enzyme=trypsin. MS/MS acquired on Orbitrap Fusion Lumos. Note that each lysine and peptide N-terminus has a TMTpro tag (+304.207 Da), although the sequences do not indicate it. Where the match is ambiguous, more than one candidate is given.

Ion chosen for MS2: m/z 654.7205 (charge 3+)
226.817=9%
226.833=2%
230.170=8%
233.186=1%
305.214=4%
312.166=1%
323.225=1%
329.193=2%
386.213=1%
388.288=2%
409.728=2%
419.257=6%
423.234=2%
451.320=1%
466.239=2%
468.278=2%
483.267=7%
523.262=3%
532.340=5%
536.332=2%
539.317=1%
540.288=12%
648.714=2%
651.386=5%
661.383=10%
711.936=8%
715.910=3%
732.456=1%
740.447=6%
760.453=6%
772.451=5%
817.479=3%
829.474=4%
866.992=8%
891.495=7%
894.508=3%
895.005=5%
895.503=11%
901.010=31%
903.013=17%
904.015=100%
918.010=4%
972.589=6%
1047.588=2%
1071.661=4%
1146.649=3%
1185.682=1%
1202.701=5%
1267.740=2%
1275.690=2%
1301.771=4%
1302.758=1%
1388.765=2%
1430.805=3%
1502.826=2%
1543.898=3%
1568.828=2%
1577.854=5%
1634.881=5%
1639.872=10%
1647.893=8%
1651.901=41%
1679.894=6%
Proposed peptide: NLEVMVKGPGPGR
Confidence: firm
Modified residues: only the fixed ones
Elemental formula: C74[13C]14H150N20[15N]4O23S
Matched intensity: 30%
Bonds covered: 10 of 12
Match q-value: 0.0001
Precursor neutral mass: 1961.140 Da
Matched peaks: 329.193 [y3], 386.213 [y4], 483.267 [y5], 540.288 [y6], 972.589 [y7], 1071.661 [y8], 536.332 [y8^2], 1202.701 [y9], 1301.771 [y10], 651.386 [y10^2], 1430.805 [y11], 715.910 [y11^2], 1543.898 [y12], 772.451 [y12^2], 419.257 [b1], 532.340 [b2], 661.383 [b3], 760.453 [b4], 891.495 [b5], 711.936 [b7^2], 740.447 [b8^2], 817.479 [b10^2], 312.166 [y3-17], 466.239 [y5-17], 523.262 [y6-17], 1185.682 [y9-17], 732.456 [a4], 648.714 [parent-18^3], 305.214 [cleaved tag]